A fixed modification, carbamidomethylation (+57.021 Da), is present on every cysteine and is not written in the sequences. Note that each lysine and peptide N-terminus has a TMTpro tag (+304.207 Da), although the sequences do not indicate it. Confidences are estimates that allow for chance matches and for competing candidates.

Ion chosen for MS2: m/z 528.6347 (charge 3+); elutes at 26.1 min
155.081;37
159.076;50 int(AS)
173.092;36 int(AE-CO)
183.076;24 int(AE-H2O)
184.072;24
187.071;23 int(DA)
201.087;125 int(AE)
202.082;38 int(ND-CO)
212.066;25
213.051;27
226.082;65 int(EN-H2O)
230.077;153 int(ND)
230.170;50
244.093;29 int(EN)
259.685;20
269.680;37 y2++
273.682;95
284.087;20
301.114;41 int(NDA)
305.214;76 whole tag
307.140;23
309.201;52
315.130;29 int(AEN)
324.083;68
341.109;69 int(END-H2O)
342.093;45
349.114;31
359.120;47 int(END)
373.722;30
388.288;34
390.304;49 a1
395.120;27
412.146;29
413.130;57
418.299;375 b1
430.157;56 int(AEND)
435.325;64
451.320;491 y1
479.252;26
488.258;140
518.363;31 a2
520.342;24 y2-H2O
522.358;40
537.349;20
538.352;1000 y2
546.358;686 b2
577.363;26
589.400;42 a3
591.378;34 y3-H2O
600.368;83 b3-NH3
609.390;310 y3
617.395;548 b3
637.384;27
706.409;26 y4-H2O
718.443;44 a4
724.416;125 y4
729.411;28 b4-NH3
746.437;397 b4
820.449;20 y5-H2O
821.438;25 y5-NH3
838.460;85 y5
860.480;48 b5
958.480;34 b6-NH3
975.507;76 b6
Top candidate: LQAENDASK - firm
Modified residues: only the fixed ones
Monoisotopic mass: 1582.8812 Da
Precursor error: +0.7 ppm
Backbone bonds with an ion: 8 of 8
Species: Mus musculus
Order not fixed by the main ion series: none

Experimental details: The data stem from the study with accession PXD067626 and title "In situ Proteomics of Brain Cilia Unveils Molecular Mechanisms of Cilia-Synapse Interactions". Sample from Mus musculus. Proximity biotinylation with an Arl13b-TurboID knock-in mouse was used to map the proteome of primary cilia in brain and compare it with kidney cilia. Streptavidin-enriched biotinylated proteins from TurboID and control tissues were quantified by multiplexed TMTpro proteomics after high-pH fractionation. Experimental condition: extract: streptavidin-enriched biotinylated proteins; fraction: fraction 4. Peptides were generated by digestion with trypsin. Precursor fragmentation: HCD.